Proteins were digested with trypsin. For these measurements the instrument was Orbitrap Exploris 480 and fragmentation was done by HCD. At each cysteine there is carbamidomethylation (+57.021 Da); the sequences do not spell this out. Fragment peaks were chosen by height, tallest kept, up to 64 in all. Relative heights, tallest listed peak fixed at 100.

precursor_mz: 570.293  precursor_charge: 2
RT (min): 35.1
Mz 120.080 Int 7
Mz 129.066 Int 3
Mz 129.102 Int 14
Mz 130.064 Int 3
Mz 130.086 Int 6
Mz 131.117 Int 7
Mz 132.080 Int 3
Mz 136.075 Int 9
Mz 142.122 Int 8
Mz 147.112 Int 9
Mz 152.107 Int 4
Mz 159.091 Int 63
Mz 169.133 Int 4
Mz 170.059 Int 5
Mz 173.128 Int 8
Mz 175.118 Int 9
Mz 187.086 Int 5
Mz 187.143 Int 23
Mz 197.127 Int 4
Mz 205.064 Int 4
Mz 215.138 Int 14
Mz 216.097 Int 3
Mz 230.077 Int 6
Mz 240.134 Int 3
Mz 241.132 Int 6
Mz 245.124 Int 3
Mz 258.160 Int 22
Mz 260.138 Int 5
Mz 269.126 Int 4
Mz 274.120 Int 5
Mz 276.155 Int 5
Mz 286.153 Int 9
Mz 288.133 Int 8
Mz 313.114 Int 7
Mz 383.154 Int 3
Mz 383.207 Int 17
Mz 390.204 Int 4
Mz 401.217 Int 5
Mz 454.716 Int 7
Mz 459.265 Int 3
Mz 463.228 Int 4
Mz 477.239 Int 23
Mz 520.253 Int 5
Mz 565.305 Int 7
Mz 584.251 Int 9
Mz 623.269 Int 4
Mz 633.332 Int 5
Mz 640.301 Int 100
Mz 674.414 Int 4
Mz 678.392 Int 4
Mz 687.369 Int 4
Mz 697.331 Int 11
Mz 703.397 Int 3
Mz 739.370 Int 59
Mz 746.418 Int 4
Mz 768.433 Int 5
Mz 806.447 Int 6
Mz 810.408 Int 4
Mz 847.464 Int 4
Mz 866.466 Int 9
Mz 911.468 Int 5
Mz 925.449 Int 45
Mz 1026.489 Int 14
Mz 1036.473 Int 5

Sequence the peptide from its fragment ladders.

Since the precursor at m/z 570.293 has charge 2+, its neutral mass is 1138.571 Da.

y-ion series, C-terminus onward, starting at 19.018 (water plus a proton):
y1 175.118: +156.100 = R
y3 390.204: +215.086 = a gap that may be N + T, or Q + S (this step gives no order)
y4 477.239: +87.035 = S
y5 640.301: +163.062 = Y
y6 739.370: +99.069 = V
y7 925.449: +186.079 = W
y8 1026.489: +101.040 = T
Delta mass, final y ion to intact peptide (MH+): 113.09 = L/I

Take a proton (1.007) as the start and read the b series from the N-terminus:
b2 215.138: +214.131 = a gap that may be L/I + T (this step gives no order)
b3 401.217: +186.079 = W

These singly charged ions give only part of the sequence: LTWVYS[215.086]R. Each L may be isoleucine.

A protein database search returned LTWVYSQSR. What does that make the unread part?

The gap of 215.086 is QS, calculated 215.091.
Total: 1138.577 Da calculated, 1138.571 Da from the precursor.

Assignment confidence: 99%
Fragment annotation: 136.075 immonium Y | 159.091 immonium W | 175.118 y1 | 187.143 a2 | 197.127 b2-H2O | 215.138 b2 | 216.097 SQ internal | 245.124 y2-NH3 | 258.160 WV-CO internal | 260.138 TW-CO internal | 286.153 WV internal | 288.133 TW internal | 383.207 b3-H2O | 390.204 y3 | 401.217 b3 | 454.716 y7-NH3 2+ | 463.228 y7 2+ | 477.239 y4 | 623.269 y5-NH3 | 640.301 y5 | 739.370 y6 | 925.449 y7 | 1026.489 y8